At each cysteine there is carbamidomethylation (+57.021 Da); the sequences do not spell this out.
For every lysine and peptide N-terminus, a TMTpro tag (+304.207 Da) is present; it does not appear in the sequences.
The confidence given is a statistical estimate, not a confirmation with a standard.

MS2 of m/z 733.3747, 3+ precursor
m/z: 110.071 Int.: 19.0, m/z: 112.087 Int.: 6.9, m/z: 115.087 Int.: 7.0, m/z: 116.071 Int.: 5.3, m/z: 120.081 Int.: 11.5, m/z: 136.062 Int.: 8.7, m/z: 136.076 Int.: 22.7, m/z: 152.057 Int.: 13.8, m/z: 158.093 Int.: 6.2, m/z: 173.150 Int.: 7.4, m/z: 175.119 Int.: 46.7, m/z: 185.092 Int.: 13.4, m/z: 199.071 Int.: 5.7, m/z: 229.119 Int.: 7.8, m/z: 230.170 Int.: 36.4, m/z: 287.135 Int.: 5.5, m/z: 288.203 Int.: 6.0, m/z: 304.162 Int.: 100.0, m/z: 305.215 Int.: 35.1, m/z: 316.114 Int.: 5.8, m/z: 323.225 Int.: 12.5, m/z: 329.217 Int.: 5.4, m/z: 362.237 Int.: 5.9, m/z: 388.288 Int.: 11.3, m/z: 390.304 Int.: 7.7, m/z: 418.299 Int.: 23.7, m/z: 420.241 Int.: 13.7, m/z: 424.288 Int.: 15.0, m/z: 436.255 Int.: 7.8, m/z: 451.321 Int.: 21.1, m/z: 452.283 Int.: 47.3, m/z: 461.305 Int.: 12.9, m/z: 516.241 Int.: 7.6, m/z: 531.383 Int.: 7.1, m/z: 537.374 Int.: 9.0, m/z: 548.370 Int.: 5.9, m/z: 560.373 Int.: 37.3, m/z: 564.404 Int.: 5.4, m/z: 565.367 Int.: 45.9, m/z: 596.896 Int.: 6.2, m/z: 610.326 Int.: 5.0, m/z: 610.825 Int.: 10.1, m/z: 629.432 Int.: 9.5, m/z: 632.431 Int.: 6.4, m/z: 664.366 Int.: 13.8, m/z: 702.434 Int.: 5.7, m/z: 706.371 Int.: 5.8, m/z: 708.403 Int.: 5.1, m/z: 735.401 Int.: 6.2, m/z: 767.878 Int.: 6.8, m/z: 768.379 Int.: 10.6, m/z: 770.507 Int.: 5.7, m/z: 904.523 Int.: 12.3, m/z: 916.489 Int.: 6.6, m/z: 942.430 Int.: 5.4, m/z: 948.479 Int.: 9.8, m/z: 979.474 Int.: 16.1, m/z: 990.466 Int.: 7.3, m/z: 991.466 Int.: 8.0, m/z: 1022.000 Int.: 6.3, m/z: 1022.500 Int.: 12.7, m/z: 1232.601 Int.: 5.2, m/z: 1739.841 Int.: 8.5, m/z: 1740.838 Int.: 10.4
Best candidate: MLDAEDLVYTARPDER
Estimated confidence: 0.90
Alternative assignments: -
Molecular formula: C88[13C]7H153N23[15N]2O32S
Precursor error: +0.6 ppm
Matched intensity: 36%
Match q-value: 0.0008
Source protein: Isoform 2 of Alpha-actinin-2 (ACTN2, P35609-2)
Measured neutral mass: 2197.102 Da
Peaks accounted for:
imm. R-NH3: 112.087
imm. Y: 136.076
y1-NH3: 158.093
y1: 175.119
y2-NH3: 287.135
y2: 304.162
whole tag: 305.215
int DAE: 316.114
b1: 436.255
y4: 516.241
y10++: 610.326
b3: 664.366
b4: 735.401
y13++: 767.878
y13++ 13C: 768.379
b6: 979.474
y8-NH3: 990.466
y8-NH3 13C: 991.466

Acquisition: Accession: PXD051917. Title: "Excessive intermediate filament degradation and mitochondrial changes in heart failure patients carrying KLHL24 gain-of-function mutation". The sample was taken from Homo sapiens. Protein digestion was performed with trypsin. The spectra come from Orbitrap Exploris 480, and fragmentation was by HCD.